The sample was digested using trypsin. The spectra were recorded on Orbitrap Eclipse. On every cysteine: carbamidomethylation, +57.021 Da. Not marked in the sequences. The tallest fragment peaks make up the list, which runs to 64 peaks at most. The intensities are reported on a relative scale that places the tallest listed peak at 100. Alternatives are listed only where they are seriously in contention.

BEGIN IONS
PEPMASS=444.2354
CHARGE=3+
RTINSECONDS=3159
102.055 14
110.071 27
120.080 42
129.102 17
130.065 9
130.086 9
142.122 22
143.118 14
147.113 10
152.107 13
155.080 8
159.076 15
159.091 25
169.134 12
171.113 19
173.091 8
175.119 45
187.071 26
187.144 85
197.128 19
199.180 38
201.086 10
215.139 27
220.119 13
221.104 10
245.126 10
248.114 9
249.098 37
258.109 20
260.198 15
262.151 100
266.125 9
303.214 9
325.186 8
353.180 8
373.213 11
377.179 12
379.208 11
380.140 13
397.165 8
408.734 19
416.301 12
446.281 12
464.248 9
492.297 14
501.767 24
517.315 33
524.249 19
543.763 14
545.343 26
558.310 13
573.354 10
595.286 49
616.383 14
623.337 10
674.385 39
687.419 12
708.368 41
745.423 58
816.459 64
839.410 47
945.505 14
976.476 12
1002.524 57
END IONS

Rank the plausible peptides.
LIQHMIAFDSR
Est. probability: 99%

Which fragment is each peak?
  110.07 immonium H
  120.08 immonium F
  175.12 y1
  199.18 a2
  245.13 y2-17
  262.15 y2
  377.18 y3
  379.21 int IQH
  397.17 int QHM
  492.30 b4
  524.25 y4
  543.76 y9-18(2+)
  595.29 y5
  623.34 b5
  708.37 y6
  839.41 y7
  976.48 y8
Further peaks fit a co-eluting peptide: LTLGEAAEEIKR (3+, m/z 443.92): b2 215.14, y2 303.21, y3 416.30, y4 545.34, y5 674.39, y6 745.42, y7 816.46, y8 945.51, y9 1002.52